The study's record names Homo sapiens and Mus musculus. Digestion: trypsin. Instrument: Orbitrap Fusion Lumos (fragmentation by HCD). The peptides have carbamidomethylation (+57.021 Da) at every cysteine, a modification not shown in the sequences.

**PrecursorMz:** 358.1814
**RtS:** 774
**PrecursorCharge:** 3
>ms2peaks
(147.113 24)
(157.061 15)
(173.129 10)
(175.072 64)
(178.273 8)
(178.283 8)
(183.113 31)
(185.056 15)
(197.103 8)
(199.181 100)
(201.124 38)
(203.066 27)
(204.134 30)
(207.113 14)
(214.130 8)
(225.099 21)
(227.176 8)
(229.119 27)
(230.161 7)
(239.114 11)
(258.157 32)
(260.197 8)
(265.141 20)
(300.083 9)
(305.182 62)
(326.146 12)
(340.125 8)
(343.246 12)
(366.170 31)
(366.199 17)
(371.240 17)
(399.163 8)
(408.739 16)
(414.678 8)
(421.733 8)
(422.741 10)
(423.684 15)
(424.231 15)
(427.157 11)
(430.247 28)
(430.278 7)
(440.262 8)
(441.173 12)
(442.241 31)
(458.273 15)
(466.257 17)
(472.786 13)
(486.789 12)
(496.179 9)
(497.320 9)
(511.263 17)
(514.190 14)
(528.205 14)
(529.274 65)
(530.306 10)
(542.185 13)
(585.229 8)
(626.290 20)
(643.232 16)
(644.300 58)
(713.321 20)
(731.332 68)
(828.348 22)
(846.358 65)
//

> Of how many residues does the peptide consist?
It has 10 residues.

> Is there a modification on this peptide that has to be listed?
None.

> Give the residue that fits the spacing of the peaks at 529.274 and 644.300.
The separation is 115.026, consistent with aspartate (D) at residue mass 115.027.

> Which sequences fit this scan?
1. LLDSDSHTGK	0.99

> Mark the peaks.
y1 = 147.113 | y2 = 204.134 | y3 = 305.182 | y4 = 442.241 | y5 = 529.274 | y5^2+ = 265.141 | y6 = 644.300 | y7 = 731.332 | y7^2+ = 366.170 | y8 = 846.358 | y8^2+ = 423.684 | b2 = 227.176 | y4-18 = 424.231 | y5-18 = 511.263 | y6-18 = 626.290 | y7-18 = 713.321 | y8-18 = 828.348 | y8-18^2+ = 414.678 | a2 = 199.181 | internal-DS-28 = 175.072 | internal-DS-18 = 185.056 | internal-SH-28 = 197.103 | internal-LD-28 = 201.124 | internal-DS = 203.066 | internal-SH = 225.099 | internal-LD = 229.119 | internal-HT = 239.114 | internal-SHT = 326.146 | internal-DSH = 340.125 | internal-SDSH = 427.157 | internal-DSHT = 441.173

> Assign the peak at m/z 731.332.
At m/z 731.332 the ion is y7, which denotes the last 7 residues (SDSHTGK), charge 1+.